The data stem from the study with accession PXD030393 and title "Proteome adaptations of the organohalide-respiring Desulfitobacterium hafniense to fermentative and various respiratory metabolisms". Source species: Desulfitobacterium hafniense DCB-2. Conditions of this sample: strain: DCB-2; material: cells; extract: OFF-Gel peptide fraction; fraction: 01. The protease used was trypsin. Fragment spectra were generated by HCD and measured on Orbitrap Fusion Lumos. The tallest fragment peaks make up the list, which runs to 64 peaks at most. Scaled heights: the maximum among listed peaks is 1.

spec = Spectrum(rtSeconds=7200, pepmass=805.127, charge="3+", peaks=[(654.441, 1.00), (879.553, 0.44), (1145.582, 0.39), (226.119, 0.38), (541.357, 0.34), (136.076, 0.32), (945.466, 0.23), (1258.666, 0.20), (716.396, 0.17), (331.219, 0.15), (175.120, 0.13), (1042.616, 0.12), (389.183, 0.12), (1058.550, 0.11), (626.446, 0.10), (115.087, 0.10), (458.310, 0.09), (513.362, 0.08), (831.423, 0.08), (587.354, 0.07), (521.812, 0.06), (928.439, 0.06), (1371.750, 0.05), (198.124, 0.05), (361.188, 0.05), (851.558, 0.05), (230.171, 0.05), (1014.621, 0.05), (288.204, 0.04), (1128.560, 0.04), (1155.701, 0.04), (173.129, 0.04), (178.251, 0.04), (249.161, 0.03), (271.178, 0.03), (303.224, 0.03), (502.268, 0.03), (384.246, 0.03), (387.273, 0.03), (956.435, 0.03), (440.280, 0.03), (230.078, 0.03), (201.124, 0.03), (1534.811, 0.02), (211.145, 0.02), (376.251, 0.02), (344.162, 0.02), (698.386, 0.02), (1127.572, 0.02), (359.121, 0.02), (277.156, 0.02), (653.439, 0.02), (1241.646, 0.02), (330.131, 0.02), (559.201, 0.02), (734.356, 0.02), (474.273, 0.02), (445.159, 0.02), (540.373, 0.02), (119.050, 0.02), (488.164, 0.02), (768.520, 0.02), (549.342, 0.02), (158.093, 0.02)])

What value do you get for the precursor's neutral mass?
Multiplying (m/z − 1.00728) by 3 gives a neutral mass of 2412.359 Da.

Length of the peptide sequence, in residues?
A total of 19 residues.

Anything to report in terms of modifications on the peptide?
Yes - a TMT 6/10/11-plex tag on the N-terminus.

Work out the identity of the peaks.
654.441  b4+
879.553  b6+
1145.582  y10+
226.119  internal PQ
541.357  b3+
136.076  Imm-Y
945.466  y8+
1258.666  y11+
716.396  y6+
331.219  b1+
175.120  y1+
1042.616  b7+
389.183  internal PQY
1058.550  y9+
626.446  a4+
458.310  y4+
513.362  a3+
831.423  y7+
587.354  y5+
928.439  y8-NH3+
1371.750  y12+
198.124  internal PQ-CO
851.558  a6+
230.171  cleaved tag
1014.621  a7+
288.204  y2+
1128.560  y10-NH3+
1155.701  b8+
173.129  internal IS-CO
249.161  internal YL-CO
271.178  y2-NH3+
303.224  a1+
502.268  internal LPQY
387.273  y3+
230.078  internal ND
201.124  internal IS
1534.811  y13+
211.145  internal PI
698.386  y6-H2O+
1127.572  y10-H2O+
359.121  internal NDE
277.156  internal YL
1241.646  y11-NH3+
330.131  internal EEA
445.159  internal DEEA
488.164  internal NDEE
549.342  internal PILPQ
158.093  y1-NH3+

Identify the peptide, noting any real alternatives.
[TMT6plex]-TPILPQYLISLNDEEAVIR (0.99)